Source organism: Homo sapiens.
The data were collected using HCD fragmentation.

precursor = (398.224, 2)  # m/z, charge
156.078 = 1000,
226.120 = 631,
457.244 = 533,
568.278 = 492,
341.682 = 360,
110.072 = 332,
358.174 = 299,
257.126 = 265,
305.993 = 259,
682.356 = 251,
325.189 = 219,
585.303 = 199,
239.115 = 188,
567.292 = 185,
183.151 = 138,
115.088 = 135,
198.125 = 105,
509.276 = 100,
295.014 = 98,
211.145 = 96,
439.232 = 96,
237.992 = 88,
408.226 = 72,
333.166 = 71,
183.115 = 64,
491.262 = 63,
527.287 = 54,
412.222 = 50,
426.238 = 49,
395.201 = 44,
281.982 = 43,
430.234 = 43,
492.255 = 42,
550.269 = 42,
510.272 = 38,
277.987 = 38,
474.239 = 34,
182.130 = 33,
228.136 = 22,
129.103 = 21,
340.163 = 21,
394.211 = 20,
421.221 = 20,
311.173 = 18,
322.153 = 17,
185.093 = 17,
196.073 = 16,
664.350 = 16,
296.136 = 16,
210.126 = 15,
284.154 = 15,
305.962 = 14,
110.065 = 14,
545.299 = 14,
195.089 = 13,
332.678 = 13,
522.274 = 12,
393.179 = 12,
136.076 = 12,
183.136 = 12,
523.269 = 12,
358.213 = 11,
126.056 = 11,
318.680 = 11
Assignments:
156.08  y1 +H
257.13  y2 +T
358.17  y3 +T
457.24  y4 +V
585.30  y5 +Q
682.36  y6 +P
341.68  y6++
211.15  b2 +IP
239.12  y2-H2O
340.16  y3-H2O
439.23  y4-H2O
567.29  y5-H2O
568.28  y5-NH3
664.35  y6-H2O
332.68  y6-H2O++
333.17  y6-NH3++
183.15  a2
198.13  int PQ-CO
226.12  int PQ
228.14  int QV
325.19  int PQV
426.24  int PQVT
430.23  int QVTT
527.29  int PQVTT
110.07  imm H
Best candidate: IPQVTTH
P(correct): 0.99
Modifications: none
Elemental formula: C35H58N10O11
Calculated mass: 794.4287 Da
Matched intensity: 78%
Bonds covered: 6 of 6
Protein: Protein unc-45 homolog A (UNC45A, Q9H3U1)
Precursor neutral mass: 794.433 Da
Order not fixed by the main ion series: none